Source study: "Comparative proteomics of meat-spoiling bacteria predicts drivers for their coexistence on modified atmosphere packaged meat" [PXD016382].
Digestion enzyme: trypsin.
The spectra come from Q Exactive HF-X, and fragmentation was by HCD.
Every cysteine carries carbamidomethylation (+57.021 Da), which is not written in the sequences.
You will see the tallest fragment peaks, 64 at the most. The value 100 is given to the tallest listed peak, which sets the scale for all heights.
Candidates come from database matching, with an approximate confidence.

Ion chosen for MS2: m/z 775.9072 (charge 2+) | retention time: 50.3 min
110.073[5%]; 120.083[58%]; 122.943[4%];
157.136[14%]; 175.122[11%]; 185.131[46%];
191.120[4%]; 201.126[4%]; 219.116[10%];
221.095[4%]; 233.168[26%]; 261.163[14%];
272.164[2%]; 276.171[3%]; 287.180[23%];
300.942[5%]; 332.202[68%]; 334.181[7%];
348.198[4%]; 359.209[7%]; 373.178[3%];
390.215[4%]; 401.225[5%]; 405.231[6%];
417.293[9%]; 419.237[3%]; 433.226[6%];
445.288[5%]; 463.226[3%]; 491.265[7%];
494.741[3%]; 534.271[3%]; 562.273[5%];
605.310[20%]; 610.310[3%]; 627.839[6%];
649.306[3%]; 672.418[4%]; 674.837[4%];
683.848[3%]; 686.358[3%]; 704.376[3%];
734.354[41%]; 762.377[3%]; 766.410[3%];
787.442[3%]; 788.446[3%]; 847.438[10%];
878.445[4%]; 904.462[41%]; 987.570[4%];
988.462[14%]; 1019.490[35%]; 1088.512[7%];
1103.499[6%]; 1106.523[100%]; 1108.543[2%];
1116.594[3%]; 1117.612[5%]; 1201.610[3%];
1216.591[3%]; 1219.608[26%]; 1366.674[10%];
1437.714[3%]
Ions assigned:
- 175.122: y1
- 276.171: y2
- 390.215: y3
- 491.265: y4
- 605.310: y5
- 734.354: y6
- 847.438: y7
- 904.462: y8
- 1019.490: y9
- 1106.523: y10
- 1219.608: y11
- 610.310: y11++
- 1366.674: y12
- 683.848: y12++
- 1437.714: y13
- 185.131: b2
- 332.202: b3
- 445.288: b4
- 704.376: b7
- 1088.512: y10-H2O
- 674.837: y12-H2O++
- 686.358: b7-H2O
- 157.136: a2
- 417.293: a4
- 191.120: int AF-CO
- 201.126: int LS
- 219.116: int AF
- 233.168: int FL-CO
- 261.163: int FL
- 348.198: int FLS
- 373.178: int LSDG
- 419.237: int AFLS
- 463.226: int FLSD
- 120.083: imm F
Candidate sequences:
* IAFLSDGIENTNTR [confident, 99%]
PTMs: none; Chemical formula: C66H107N19O24; Calculated mass: 1549.7736 Da; Share of listed intensity explained: 80%; Bonds covered: 13 of 13; Order not fixed by the main ion series: none